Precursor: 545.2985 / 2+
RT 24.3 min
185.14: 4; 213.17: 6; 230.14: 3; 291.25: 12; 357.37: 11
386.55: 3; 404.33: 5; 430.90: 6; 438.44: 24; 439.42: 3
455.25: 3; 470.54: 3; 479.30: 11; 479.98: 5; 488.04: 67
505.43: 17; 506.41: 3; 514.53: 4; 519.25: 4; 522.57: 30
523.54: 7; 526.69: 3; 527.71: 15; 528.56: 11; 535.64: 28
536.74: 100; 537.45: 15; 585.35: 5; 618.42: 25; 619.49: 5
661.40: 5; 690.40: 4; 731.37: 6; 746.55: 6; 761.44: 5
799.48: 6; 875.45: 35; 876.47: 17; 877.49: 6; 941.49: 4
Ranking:
- DNNKLTISGK: firm, 99%
PTMs: none; Elemental formula: C45H80N14O17; Error: -0.1 ppm; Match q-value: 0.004; Observed mass: 1088.582 Da; Cleavage: one end was not made by the enzyme; Order not fixed by the main ion series: S8-K10
Annotated peaks:
213.17,b2-NH3+
230.14,b2+
291.25,y3+
404.33,y4+
430.90,y8++
455.25,b4-NH3+
488.04,y9++
505.43,y5+
506.41,y5+ iso1
536.74,precursor-H2O++
585.35,b5+
618.42,y6+
619.49,y6+ iso1
746.55,y7+
799.48,b7+

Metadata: The material is from Magallana gigas. Sample conditions: material: gill mitochondria. The protein sample was treated with trypsin for digestion. The fragments were produced by CID. Fragment tolerance: 0.5 m/z.